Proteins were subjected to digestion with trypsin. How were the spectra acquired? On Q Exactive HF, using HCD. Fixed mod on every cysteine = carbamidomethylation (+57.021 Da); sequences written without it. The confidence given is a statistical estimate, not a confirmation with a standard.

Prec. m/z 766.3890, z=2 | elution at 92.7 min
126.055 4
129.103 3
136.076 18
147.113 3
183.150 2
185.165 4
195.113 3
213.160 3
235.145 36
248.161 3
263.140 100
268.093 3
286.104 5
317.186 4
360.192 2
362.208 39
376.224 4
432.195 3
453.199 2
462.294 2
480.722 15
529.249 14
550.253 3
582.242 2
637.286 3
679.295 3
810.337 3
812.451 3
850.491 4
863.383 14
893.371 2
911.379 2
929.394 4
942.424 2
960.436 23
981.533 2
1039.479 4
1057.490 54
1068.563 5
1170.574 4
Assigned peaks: 147.113 is y1 +K; 248.161 is y2 +T; 637.286 is y5 +EEM; 863.383 is y7 +PE; 432.195 is y7++; 960.436 is y8 +P; 480.722 is y8++; 1057.490 is y9 +P; 529.249 is y9++; 1170.574 is y10 +L; 263.140 is b2 +VY; 362.208 is b3 +V; 129.103 is y1-H2O; 942.424 is y8-H2O; 1039.479 is y9-H2O; 235.145 is a2; 185.165 is int VL-CO; 195.113 is int PP; 213.160 is int VL; 376.224 is int YVL; 453.199 is int PPEE; 550.253 is int PPPEE; 582.242 is int PPEEE; 679.295 is int PPPEEE; 136.076 is imm Y
Best candidate: VYVLPPPEEEMTK (0.99)
Modifications: none
Monoisotopic mass: 1530.7640 Da
Precursor error: -0.3 ppm
Bond coverage: 8 of 12
Observed mass: 1530.763 Da
Cleavage: one end was not made by the enzyme
Order taken from the database: V1-Y2, P7-E8, E9-M11